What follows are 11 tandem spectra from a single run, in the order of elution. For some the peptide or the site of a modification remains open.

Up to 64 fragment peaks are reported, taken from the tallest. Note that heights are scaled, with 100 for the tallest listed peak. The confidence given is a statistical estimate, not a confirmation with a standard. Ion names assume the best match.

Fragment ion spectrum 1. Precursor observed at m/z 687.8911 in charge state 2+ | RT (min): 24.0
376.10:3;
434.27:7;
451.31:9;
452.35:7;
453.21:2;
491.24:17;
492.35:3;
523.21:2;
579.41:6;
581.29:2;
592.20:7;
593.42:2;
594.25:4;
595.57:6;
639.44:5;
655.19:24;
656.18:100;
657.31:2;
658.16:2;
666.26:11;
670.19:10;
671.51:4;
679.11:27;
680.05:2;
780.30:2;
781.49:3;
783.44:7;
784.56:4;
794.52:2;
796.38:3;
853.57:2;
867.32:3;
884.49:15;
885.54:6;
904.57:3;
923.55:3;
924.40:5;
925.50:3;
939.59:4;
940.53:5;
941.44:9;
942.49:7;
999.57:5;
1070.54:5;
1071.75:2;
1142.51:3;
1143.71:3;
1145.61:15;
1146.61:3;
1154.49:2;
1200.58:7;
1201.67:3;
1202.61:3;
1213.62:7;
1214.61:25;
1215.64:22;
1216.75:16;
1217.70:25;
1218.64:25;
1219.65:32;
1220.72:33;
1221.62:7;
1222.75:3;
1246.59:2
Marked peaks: 451.31 y1, 783.44 y5, 884.49 y6, 999.57 y7, 491.24 b2, 780.30 b5, 867.32 b6, 924.40 b7, 679.11 prec-H2O++, 492.35 b2 isotope, 784.56 y5 isotope, 885.54 y6 isotope, 925.50 b7 isotope
Candidates:
- (tmtpro)-ADTSTSGK(tmtpro) | high, 90%
Formula: C45[13C]14H101N11[15N]4O21
Protein: TATA-binding protein-associated factor 172 (BTAF1, O14981)
Location: 1809-1816
Organism: Homo sapiens
Residues whose order the peaks leave open: S4-T5

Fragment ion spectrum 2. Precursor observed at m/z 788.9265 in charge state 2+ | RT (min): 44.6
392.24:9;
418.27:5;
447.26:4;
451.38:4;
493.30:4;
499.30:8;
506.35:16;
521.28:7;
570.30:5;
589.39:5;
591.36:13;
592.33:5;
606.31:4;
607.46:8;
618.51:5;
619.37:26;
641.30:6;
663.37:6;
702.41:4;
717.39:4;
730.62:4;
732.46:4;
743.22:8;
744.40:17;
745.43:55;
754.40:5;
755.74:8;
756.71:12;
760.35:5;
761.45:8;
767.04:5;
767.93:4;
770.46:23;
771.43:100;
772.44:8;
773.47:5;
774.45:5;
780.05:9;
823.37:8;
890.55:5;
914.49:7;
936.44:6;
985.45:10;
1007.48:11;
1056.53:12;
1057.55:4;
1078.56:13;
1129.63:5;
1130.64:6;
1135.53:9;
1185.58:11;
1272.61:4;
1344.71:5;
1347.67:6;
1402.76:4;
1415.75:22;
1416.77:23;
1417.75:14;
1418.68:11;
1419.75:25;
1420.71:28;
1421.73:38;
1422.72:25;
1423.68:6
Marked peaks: 499.30 y5, 570.30 y6, 641.30 y7, 754.40 y8, 914.49 y9, 985.45 y10, 1056.53 y11, 1185.58 y12, 392.24 b1, 521.28 b2, 592.33 b3, 663.37 b4, 823.37 b5, 936.44 b6, 1007.48 b7, 1078.56 b8, 1135.53 b9, 1402.76 b12, 1272.61 b11-NH3, 780.05 prec-H2O++, 1057.55 y11 isotope
Candidates:
- (tmtpro)-SEAAC(cam)LAAGPGIR | very high, 99%
Formula: C60[13C]7H114N18[15N]2O21S
Protein: Attractin (ATRN, O75882)
Location: 653-665
Organism: Homo sapiens
Residues whose order the peaks leave open: P10-I12

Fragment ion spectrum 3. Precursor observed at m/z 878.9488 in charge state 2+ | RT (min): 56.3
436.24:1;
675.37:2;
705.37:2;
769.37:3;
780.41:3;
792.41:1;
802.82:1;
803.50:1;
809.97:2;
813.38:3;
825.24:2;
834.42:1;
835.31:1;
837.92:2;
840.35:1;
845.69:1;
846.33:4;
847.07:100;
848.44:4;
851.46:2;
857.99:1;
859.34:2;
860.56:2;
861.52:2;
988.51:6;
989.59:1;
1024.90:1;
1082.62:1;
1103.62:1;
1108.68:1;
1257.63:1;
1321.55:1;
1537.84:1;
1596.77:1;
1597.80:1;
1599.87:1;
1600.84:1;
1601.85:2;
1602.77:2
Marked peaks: 675.37 y7, 859.34 y9, 988.51 y10, 769.37 b4, 989.59 y10 isotope
Candidates:
- (tmtpro)-MM(ox)ADEALGSGLVSR | moderate, 80%
- (tmtpro)-M(ox)MADEALGSGLVSR | very low, 5%
Localization is not certain.
Protein: Delta(3,5)-Delta(2,4)-dienoyl-CoA isomerase, mitochondrial (ECH1, Q13011)
Location: 232-245
Organism: Homo sapiens

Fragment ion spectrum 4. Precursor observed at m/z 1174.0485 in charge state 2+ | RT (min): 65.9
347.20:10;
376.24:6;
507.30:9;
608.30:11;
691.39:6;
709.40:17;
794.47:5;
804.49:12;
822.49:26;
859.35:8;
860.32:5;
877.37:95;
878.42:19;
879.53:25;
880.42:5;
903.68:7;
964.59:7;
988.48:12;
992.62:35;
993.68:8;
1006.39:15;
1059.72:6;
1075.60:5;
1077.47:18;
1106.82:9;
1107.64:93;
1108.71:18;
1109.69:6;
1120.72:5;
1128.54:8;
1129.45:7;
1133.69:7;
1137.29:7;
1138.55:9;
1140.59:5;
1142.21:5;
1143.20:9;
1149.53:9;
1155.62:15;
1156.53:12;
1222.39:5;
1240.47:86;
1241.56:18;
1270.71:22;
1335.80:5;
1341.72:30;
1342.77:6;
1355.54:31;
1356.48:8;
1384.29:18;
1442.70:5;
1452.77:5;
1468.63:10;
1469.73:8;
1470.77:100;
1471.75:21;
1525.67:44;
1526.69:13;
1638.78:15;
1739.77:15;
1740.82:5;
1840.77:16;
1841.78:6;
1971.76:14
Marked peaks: 347.20 y3, 877.37 y8, 1006.39 y9, 1077.47 y10, 1240.47 y11, 1355.54 y12, 1468.63 y13, 1525.67 y14, 1638.78 y15, 1739.77 y16, 1840.77 y17, 1971.76 y18, 376.24 b1, 507.30 b2, 608.30 b3, 709.40 b4, 822.49 b5, 879.53 b6, 992.62 b7, 1107.64 b8, 1270.71 b9, 1341.72 b10, 1470.77 b11, 859.35 y8-H2O, 988.48 y9-H2O, 1222.39 y11-H2O, 691.39 b4-H2O, 804.49 b5-H2O, 1452.77 b11-H2O, 794.47 a5, 964.59 a7, 1442.70 a11, 878.42 y8 isotope, 880.42 b6 isotope, 993.68 b7 isotope, 1108.71 b8 isotope, 1241.56 y11 isotope, 1342.77 b10 isotope, 1356.48 y12 isotope, 1469.73 y13 isotope, 1471.75 b11 isotope, 1526.69 y14 isotope, 1740.82 y16 isotope, 1841.78 y17 isotope
Candidates:
- (tmtpro)-AMTTLGIDYAEPSC(cam)ADDGR | very high, 99%
Formula: C91[13C]7H156N24[15N]2O36S2
Protein: Guanine nucleotide-binding protein G(t) subunit alpha-2 (GNAT2, P19087)
Location: 87-105
Organism: Homo sapiens
Residues whose order the peaks leave open: P12-D16, D17-R19

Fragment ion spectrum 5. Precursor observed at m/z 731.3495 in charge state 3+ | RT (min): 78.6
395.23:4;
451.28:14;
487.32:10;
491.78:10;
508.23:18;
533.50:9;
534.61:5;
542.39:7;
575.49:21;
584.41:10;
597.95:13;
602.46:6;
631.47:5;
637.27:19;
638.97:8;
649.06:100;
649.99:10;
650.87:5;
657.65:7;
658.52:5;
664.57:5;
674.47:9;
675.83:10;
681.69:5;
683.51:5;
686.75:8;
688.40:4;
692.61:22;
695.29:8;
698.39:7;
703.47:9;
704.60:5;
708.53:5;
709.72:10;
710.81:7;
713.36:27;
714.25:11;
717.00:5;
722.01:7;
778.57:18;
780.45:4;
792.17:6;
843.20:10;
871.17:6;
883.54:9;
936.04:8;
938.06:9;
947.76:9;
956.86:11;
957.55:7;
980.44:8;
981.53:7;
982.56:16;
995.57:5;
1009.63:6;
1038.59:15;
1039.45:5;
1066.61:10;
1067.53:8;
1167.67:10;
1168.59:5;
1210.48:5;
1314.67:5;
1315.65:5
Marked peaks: 508.23 y3, 637.27 y4, 980.44 y7, 1210.48 y9, 649.06 b3, 883.54 b5, 982.56 b6, 491.78 b6++, 542.39 b7++, 664.57 b9++, 778.57 b11++, 843.20 b12++, 936.04 b13++, 1009.63 b14++, 533.50 b7-H2O++, 597.95 b8-H2O++, 649.99 b3 isotope
Candidates:
- (tmtpro)-ALC(cam)SFVTEDEVEWM(ox)R | high, 90%
Formula: C89[13C]7H147N21[15N]2O31S2
Protein: Small ribosomal subunit protein uS9m (MRPS9, P82933)
Location: 351-365
Organism: Homo sapiens
Residues whose order the peaks leave open: A1-C3, S4-F5, E10-V11

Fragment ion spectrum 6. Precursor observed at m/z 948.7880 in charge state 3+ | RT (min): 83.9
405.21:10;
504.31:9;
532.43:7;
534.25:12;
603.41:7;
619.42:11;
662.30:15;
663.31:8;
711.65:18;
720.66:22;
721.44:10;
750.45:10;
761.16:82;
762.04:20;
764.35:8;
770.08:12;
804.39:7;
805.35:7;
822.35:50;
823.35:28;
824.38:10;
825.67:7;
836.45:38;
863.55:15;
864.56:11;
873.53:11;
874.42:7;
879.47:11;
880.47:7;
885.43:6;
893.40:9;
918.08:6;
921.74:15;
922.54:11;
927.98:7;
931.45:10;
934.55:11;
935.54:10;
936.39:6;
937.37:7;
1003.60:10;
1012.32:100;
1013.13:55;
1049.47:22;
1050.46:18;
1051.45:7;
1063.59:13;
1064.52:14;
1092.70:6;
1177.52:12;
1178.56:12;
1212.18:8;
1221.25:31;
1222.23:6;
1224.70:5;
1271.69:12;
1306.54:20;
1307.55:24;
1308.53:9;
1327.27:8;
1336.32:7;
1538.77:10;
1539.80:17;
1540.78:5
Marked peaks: 405.21 y3, 534.25 y4, 662.30 y5, 822.35 y6, 1049.47 y8, 1177.52 y9, 1306.54 y10, 1221.25 y20++, 532.43 b2, 603.41 b3, 750.45 b4, 863.55 b5, 934.55 b6, 1063.59 b7, 720.66 b10++, 1538.77 b11, 770.08 b11++, 1012.32 b15++, 804.39 y6-H2O, 805.35 y6-NH3, 761.16 b11-H2O++, 504.31 a2, 663.31 y5 isotope, 823.35 y6 isotope, 1050.46 y8 isotope
Candidates:
- (tmtpro)-VQAFLAEC(cam)DTVEQNIC(cam)QETER | very high, 99%
Formula: C112[13C]7H191N31[15N]2O43S2
Protein: BAG family molecular chaperone regulator 1 (BAG1, Q99933)
Location: 315-335
Organism: Homo sapiens
Residues whose order the peaks leave open: C8-T10, N14-I15, T19-R21

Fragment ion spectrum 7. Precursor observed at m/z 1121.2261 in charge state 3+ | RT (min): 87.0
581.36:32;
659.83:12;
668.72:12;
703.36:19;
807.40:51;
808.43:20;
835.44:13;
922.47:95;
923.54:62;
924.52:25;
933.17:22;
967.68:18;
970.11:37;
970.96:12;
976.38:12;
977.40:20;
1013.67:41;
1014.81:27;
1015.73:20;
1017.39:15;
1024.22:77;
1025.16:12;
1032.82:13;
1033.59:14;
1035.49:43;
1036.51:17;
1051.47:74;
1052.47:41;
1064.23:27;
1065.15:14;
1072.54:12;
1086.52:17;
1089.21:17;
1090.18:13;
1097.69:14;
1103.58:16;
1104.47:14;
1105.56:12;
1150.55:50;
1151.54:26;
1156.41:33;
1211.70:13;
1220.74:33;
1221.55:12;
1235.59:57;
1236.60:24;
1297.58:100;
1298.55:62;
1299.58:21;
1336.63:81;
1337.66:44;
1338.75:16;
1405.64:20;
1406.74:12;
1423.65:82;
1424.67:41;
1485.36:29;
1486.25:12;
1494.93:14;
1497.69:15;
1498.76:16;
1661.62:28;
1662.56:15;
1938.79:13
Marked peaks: 807.40 y7, 922.47 y8, 1051.47 y9, 1150.55 y10, 1297.58 y11, 1497.69 y13, 1938.79 y17, 970.11 y17++, 1013.67 y18++, 1064.23 y19++, 835.44 b5, 1035.49 b7, 1235.59 b9, 1336.63 b10, 1423.65 b11, 933.17 b15++, 976.38 b16++, 1156.41 b19++, 703.36 b4-NH3, 1017.39 b7-H2O, 967.68 b16-H2O++, 1024.22 b17-H2O++, 1097.69 b18-H2O++, 1485.36 b25-H2O++, 1211.70 b20-H2O++ or y22-H2O++, 1220.74 y22++ or b20++, 1405.64 b11-H2O or y26-H2O++, 808.43 y7 isotope, 923.54 y8 isotope, 1036.51 b7 isotope, 1052.47 y9 isotope, 1151.54 y10 isotope, 1236.60 b9 isotope, 1298.55 y11 isotope, 1337.66 b10 isotope, 1424.67 b11 isotope, 1498.76 y13 isotope
Candidates:
- (tmtpro)-QTADDSLSLTSPNTESIFVEDPYTASLR | high, 90%
Formula: C139[13C]7H230N34[15N]2O54
Protein: Rho guanine nucleotide exchange factor 18 (ARHGEF18, Q6ZSZ5)
Location: 387-414
Organism: Homo sapiens
Residues whose order the peaks leave open: Q1-D5, S6-L7, S8-L9, P12-E15, P22-R28

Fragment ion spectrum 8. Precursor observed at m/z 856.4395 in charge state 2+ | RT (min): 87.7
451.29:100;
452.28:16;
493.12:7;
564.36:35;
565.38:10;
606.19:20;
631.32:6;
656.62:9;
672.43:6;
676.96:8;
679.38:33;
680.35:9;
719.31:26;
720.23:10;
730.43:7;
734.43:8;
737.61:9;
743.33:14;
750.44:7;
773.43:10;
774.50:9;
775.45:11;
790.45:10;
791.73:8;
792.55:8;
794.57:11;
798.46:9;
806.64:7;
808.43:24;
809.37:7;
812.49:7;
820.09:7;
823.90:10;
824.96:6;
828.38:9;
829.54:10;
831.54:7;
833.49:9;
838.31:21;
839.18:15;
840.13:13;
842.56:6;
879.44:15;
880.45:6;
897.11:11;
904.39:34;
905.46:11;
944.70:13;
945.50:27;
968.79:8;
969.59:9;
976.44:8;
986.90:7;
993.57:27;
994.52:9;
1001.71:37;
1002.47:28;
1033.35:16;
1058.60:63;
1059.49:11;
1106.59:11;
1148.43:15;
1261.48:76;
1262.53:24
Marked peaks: 451.29 y1, 564.36 y2, 679.38 y3, 808.43 y4, 879.44 y5, 993.57 y6, 1106.59 y7, 493.12 b4, 606.19 b5, 719.31 b6, 904.39 b8, 1033.35 b9, 1148.43 b10, 1261.48 b11, 790.45 y4-H2O, 976.44 y6-NH3, 452.28 y1 isotope, 565.38 y2 isotope, 680.35 y3 isotope, 720.23 b6 isotope, 809.37 y4 isotope, 880.45 y5 isotope, 905.46 b8 isotope, 994.52 y6 isotope, 1262.53 b11 isotope
Candidates:
- (ac)-SM(ox)TDLLNAEDIK(tmtpro) | very high, 99%
Formula: C66[13C]7H123N15[15N]2O27S
Protein: Parvalbumin alpha (PVALB, P20472)
Location: 2-13
Organism: Homo sapiens
Residues whose order the peaks leave open: S1-D4

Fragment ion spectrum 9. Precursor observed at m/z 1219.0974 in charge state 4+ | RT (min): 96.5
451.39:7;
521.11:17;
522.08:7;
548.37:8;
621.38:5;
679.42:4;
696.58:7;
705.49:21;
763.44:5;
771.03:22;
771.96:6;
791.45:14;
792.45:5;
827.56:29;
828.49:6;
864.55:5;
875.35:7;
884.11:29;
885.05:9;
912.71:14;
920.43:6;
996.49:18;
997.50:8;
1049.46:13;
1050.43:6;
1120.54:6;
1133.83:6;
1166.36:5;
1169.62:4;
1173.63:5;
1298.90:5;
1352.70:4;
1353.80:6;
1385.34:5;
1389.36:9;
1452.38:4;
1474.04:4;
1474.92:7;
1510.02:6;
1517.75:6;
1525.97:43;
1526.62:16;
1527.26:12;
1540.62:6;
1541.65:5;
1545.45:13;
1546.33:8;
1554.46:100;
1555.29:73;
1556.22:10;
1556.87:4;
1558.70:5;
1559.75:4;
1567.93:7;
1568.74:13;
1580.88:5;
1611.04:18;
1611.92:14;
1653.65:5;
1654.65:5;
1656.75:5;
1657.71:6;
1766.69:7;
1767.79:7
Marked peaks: 451.39 y1, 679.42 y3, 996.49 y6, 548.37 y7++, 864.55 y14++, 1173.63 y19++, 1298.90 y21++, 1525.97 y25++, 1554.46 y26++, 1611.04 y27++, 621.38 b3, 791.45 b5, 920.43 b6, 1049.46 b7, 1352.70 b10, 705.49 b11++, 1540.62 b12, 771.03 b12++, 1653.65 b13, 827.56 b13++, 1766.69 b14, 884.11 b14++, 912.71 b15++, 1385.34 b23++, 1545.45 y26-H2O++, 763.44 a5, 997.50 y6 isotope, 1050.43 b7 isotope, 1541.65 b12 isotope, 1654.65 b13 isotope, 1767.79 b14 isotope
Candidates:
- (tmtpro)-NTTGIEESTDGMILGPEDLSYQIYDVSGESNSAVSTEDLK(tmtpro) | high, 90%
Formula: C195[13C]14H332N46[15N]4O80S
Protein: La-related protein 4 (LARP4, Q71RC2)
Location: 81-120
Organism: Homo sapiens
Residues whose order the peaks leave open: N1-T3, G4-I5, S8-D10, P16-L19, S20-Y21, Q22-I23, Y24-V26, S27-A33, S35-E37, D38-L39

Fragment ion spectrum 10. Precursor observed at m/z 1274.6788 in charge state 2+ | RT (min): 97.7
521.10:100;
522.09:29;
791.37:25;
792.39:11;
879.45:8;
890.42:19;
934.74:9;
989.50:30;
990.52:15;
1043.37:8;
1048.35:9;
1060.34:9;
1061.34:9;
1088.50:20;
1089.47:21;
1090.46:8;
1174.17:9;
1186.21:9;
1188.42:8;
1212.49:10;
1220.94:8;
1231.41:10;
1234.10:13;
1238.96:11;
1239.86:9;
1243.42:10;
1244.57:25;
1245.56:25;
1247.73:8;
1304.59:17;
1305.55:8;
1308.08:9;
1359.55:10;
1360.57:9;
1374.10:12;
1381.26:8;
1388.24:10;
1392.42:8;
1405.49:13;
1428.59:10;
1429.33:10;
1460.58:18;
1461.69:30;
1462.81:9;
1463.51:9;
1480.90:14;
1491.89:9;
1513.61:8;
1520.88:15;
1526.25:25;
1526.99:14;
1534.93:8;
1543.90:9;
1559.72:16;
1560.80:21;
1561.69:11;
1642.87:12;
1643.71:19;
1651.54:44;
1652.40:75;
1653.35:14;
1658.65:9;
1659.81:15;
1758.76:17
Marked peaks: 1244.57 y11, 1359.55 y12, 1460.58 y13, 1559.72 y14, 1658.65 y15, 879.45 y16++, 791.37 b4, 890.42 b5, 989.50 b6, 1088.50 b7, 1304.59 b9, 792.39 b4 isotope, 990.52 b6 isotope, 1305.55 b9 isotope, 1360.57 y12 isotope
Candidates:
- (tmtpro)-IEEDVVVTDSGIELLTC(cam)VPR | high, 90%
Formula: C104[13C]7H187N25[15N]2O38S
Protein: Xaa-Pro dipeptidase (PEPD, P12955)
Location: 451-470
Organism: Homo sapiens
Residues whose order the peaks leave open: I1-D4, S10-R20

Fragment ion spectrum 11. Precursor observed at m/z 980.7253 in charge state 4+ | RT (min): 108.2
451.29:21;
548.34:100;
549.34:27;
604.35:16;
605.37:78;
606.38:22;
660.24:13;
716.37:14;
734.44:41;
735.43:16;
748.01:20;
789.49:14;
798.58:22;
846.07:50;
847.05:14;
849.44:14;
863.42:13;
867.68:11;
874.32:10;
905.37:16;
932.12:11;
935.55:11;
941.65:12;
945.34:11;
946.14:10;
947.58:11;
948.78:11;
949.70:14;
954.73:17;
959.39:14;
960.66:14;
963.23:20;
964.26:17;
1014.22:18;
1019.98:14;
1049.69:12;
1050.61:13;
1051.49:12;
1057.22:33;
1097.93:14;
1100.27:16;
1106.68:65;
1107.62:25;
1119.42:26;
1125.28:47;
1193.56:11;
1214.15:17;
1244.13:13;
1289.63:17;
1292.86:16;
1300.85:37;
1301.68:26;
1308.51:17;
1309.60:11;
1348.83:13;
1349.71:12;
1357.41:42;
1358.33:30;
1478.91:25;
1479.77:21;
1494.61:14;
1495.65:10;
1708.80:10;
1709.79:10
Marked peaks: 451.29 y1, 548.34 y2, 605.37 y3, 734.44 y4, 863.42 y5, 604.35 y8++, 1049.69 y15++, 849.44 b6, 1193.56 b9, 1308.51 b10, 1494.61 b11, 748.01 b11++, 1244.13 b19++, 1300.85 b20++, 1357.41 b21++, 1478.91 b23++, 716.37 y4-H2O, 959.39 b7-H2O, 1106.68 y16++ or b17++, 1708.80 y12 or b13, 549.34 y2 isotope, 606.38 y3 isotope, 735.43 y4 isotope, 1309.60 b10 isotope, 1495.65 b11 isotope
Candidates:
- (tmtpro)-ATDGSLQSEDWTLNM(ox)EIC(cam)DIINETEEGPK(tmtpro) | high, 90%
Formula: C153[13C]14H265N37[15N]4O62S2
Protein: TOM1-like protein 2 (TOM1L2, Q6ZVM7)
Location: 20-48
Organism: Homo sapiens
Residues whose order the peaks leave open: A1-L6, Q7-E9, T12-N14, M15-D19, N22-E23

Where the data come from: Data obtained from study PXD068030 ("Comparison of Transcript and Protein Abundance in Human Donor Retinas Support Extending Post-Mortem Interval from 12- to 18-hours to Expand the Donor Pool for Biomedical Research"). Sampled organism(s): Homo sapiens. Experimental condition: material: retina (macular punch inferior to fovea); mixed in multiplex: post-mortem interval 12 h and 18 h, 7 donors; fraction: high pH fraction 21% acetonitrile. The proteins had been digested by trypsin. Precursors were fragmented using CID; instrument: Orbitrap Eclipse. Low-resolution MS/MS; allow 0.5 m/z on fragment masses.